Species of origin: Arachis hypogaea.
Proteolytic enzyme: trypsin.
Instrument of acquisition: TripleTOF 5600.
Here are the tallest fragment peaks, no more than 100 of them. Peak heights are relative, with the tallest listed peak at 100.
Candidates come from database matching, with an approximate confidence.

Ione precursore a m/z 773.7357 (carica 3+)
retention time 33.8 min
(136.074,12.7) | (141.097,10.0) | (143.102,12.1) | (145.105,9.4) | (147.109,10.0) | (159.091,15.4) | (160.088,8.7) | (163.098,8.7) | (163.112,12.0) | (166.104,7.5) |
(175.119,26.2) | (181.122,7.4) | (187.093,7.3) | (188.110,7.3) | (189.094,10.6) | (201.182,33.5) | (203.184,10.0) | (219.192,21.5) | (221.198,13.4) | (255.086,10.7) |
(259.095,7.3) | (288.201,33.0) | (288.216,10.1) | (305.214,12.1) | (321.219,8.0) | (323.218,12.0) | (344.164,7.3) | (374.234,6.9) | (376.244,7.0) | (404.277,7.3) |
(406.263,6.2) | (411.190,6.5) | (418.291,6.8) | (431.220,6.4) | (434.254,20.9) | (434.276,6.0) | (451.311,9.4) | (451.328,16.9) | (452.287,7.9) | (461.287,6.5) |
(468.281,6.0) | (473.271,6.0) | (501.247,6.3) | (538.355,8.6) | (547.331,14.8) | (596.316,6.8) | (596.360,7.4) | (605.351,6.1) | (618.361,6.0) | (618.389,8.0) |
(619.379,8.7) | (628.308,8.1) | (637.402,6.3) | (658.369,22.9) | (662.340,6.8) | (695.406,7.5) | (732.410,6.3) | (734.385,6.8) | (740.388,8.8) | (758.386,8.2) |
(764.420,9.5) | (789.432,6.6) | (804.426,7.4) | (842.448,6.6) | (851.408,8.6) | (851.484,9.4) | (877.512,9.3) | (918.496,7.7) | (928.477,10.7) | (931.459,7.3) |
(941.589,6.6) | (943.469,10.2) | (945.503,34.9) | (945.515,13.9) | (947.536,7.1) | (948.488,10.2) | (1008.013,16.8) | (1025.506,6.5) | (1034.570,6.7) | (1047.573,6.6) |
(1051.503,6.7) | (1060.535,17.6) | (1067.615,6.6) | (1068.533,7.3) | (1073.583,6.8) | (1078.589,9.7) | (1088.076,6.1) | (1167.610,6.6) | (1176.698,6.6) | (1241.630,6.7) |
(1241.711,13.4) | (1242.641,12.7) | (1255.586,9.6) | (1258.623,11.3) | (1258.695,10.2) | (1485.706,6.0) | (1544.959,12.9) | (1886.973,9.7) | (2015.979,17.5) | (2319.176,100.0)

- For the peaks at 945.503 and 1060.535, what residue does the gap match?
  Gap of 115.032 observed, consistent with residue mass 115.027 for aspartate (D).

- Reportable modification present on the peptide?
  Yes. Modification entry: an iTRAQ 8-plex tag on the N-terminus.

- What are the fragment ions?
  175.119 y1 +R; 658.369 y5; 945.503 y7 +MR; 1060.535 y8 +D; 758.386 y13++; 851.408 y14++ +W; 943.469 y16++ +LA; 434.254 b1 +[+304.2054]-E; 547.331 b2 +L; 618.389 b3 +A; 1047.573 b7; 928.477 y7-NH3; 1255.586 y10-NH3; 628.308 y10-NH3++; 1241.630 b9-H2O; 406.263 a1; 2319.176 parent; 159.091 imm. W; 305.214 whole tag

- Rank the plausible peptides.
  [+304.2054]-ELAWSGVPDDMRPTVWR (confidence 99%)

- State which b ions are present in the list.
  b1, b2, b3 and b7.

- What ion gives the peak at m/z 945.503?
  The signal at m/z 945.503 corresponds to y7, namely the last 7 residues (MRPTVWR), charge 1+.

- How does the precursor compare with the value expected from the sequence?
  The deviation from the calculated m/z of 773.7334 is +2.9 ppm.